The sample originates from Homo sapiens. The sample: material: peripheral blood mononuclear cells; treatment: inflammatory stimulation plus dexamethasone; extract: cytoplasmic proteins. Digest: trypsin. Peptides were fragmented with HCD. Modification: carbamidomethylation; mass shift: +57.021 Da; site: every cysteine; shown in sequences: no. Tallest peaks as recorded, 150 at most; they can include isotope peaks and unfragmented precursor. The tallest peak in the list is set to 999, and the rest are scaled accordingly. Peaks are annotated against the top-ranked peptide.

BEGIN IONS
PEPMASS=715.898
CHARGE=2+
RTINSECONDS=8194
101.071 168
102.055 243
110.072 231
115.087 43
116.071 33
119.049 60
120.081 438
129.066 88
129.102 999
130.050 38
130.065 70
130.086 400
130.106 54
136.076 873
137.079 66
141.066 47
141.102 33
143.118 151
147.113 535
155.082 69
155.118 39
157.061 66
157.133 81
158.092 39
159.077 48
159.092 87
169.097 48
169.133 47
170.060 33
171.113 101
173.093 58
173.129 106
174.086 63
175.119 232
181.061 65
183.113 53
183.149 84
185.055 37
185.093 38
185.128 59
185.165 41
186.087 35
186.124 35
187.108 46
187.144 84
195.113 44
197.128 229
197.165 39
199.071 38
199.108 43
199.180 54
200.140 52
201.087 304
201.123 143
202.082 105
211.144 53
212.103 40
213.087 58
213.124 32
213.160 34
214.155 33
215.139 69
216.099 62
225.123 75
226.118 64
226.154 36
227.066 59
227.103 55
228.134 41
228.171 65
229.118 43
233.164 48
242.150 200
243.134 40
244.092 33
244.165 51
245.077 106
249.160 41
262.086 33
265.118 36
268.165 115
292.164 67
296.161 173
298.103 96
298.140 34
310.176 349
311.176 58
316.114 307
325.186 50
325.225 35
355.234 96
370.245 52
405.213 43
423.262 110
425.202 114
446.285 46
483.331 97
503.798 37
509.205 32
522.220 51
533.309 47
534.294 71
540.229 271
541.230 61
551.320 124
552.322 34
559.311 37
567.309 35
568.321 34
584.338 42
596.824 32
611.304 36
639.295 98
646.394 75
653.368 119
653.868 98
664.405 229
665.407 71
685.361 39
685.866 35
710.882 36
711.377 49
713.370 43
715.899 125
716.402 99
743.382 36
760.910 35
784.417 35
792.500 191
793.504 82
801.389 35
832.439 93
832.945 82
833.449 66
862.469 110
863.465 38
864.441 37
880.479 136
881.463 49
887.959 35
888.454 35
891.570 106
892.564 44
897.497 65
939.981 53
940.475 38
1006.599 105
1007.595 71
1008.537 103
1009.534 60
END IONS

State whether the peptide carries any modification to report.
Yes, report cyclisation to pyroglutamate on the N-terminus.

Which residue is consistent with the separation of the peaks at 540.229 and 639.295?
Taking the difference yields 99.066, in agreement with valine (V), residue mass 99.068.

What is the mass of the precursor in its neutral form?
(m/z − 1.00728) × 2 = 1429.781 Da.

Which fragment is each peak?
y(1) +K 147.113
y(2) +Y 310.176
y(3) +L 423.262
y(4) +Q 551.320
y(5) +L 664.405
y(6) +K 792.500
y(7) +V 891.570
y(7)++ 446.285
y(8) +D 1006.599
y(8)++ 503.798
y(9)++ +E 568.321
b(2) +[Gln->pyro-Glu]-QL 225.123
b(3) +A 296.161
b(4) +E 425.202
b(5) +D 540.229
b(6) +V 639.295
b(8) +KL 880.479
b(9) +Q 1008.537
y(1)-H2O 129.102
y(1)-NH3 130.086
y(2)-H2O 292.164
y(4)-H2O 533.309
y(4)-NH3 534.294
y(9)-H2O++ 559.311
b(5)-H2O 522.220
b(8)-H2O 862.469
a(2) 197.128
a(3) 268.165
a(6) 611.304
p++ 715.899
internal AED-H2O 298.103
internal AED 316.114
internal LQL 355.234
internal KLQ 370.245
internal QLY 405.213
internal KLQL 483.331
immonium Q 101.071
immonium E 102.055
immonium Y 136.076
immonium Y M+1 137.079
b(5) M+1 541.230
y(4) M+1 552.322
y(5) M+1 665.407
p++ M+1 716.402
y(6) M+1 793.504
b(8)-H2O M+1 863.465
y(8) M+1 1007.595
b(9) M+1 1009.534

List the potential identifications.
[Gln->pyro-Glu]-QLAEDVKLQLYK
Reliability: 0.99
Competing matches: -

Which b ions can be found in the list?
b2, b3, b4, b5, b6, b8 and b9.

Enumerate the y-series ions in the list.
y1, y2, y3, y4, y5, y6, y7, y8 and y9.